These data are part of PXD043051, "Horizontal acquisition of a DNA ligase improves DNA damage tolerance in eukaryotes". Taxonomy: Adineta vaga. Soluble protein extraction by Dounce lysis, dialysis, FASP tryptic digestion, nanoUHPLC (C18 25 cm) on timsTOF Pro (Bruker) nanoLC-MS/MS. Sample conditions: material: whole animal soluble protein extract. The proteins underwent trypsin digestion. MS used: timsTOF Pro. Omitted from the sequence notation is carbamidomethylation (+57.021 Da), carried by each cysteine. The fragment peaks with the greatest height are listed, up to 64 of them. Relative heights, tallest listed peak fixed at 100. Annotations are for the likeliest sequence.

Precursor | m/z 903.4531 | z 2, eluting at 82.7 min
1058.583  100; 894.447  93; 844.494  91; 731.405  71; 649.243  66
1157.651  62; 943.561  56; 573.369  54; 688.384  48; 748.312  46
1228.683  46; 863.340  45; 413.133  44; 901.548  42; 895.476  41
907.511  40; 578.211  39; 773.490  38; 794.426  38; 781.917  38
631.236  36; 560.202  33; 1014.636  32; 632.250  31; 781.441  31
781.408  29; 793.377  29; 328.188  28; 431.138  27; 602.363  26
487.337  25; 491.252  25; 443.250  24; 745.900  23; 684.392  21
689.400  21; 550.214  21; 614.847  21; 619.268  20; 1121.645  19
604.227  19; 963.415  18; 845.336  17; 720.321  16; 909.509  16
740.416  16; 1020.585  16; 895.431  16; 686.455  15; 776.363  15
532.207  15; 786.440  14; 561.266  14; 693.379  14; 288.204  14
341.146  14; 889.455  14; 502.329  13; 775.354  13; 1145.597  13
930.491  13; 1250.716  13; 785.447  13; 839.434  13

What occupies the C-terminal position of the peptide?
Lysine, written K.

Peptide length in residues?
Residue count: 16.

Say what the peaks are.
487.337 (y4+); 602.363 (y5+ +D); 731.405 (y6+ +E); 844.494 (y7+ +L); 943.561 (y8+ +V); 1058.583 (y9+ +D); 1157.651 (y10+ +V); 1228.683 (y11+ +A); 614.847 (y11++); 688.384 (y12++ +F); 745.900 (y13++ +D); 781.408 (y14++ +A); 431.138 (b4+); 578.211 (b5+ +F); 649.243 (b6+ +A); 748.312 (b7+ +V); 863.340 (b8+ +D); 413.133 (b4-H2O+); 560.202 (b5-H2O+); 631.236 (b6-H2O+); 845.336 (b8-H2O+); 550.214 (a5+); 720.321 (a7+); 894.447 (precursor-H2O++); 781.917 (y14++ isotope)

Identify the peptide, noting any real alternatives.
EDADFAVDVLEDAIRK (0.99)
Further peaks fit a co-eluting peptide: EVVYSNTIQSLATIIR (2+), giving 288.204 (y2+); 328.188 (b3+); 491.252 (b4+); 573.369 (y5+); 686.455 (y6+); 773.490 (y7+); 793.377 (b7+); 901.548 (y8+); 1014.636 (y9+)